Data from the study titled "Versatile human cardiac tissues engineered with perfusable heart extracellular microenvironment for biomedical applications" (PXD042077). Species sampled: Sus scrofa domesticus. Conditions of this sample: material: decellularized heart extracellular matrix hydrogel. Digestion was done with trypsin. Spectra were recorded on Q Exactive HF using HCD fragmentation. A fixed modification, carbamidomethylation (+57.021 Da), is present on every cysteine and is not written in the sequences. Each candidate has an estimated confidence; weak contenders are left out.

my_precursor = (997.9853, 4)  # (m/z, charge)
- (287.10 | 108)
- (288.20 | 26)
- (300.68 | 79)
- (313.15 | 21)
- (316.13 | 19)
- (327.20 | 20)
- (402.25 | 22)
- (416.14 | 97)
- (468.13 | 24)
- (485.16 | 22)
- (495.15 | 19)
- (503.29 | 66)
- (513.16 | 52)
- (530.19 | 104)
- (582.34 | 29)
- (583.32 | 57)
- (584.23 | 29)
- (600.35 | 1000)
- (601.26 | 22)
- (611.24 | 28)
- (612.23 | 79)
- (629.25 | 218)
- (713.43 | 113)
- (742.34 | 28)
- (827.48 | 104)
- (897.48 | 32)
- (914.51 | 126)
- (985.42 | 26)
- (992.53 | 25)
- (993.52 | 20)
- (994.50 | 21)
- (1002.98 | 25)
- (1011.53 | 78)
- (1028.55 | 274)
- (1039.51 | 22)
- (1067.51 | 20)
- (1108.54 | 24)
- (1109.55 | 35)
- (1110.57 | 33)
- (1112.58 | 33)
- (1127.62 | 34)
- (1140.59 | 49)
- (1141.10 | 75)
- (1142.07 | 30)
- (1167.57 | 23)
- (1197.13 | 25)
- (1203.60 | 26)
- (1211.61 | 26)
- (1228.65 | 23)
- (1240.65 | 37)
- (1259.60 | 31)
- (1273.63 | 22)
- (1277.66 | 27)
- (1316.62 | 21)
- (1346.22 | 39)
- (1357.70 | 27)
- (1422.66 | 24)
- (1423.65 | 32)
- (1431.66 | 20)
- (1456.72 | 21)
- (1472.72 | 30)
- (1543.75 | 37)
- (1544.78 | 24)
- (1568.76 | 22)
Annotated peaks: y2 +LR at 288.20; y3 +N at 402.25; y4 +T at 503.29; y5 +P at 600.35; y5++ at 300.68; y6 +I at 713.43; y7 +N at 827.48; y8 +S at 914.51; y9 +N at 1028.55; y10 +V at 1127.62; y11 +T at 1228.65; y12 +E at 1357.70; y13 +D at 1472.72; b21++ at 1316.62; b23++ +ET at 1431.66; y5-H2O at 582.34; y5-NH3 at 583.32; y8-NH3 at 897.48; y9-NH3 at 1011.53; b23-H2O++ at 1422.66; internal PTN at 313.15; internal NSN at 316.13; internal NVI at 327.20
Top candidate: DNENVINEFSSELEK(+114.03)HQLYIDETVNSNIPTNLR
Conf.: speculative, 30%
Also possible: n/a
Observed mass: 3987.912 Da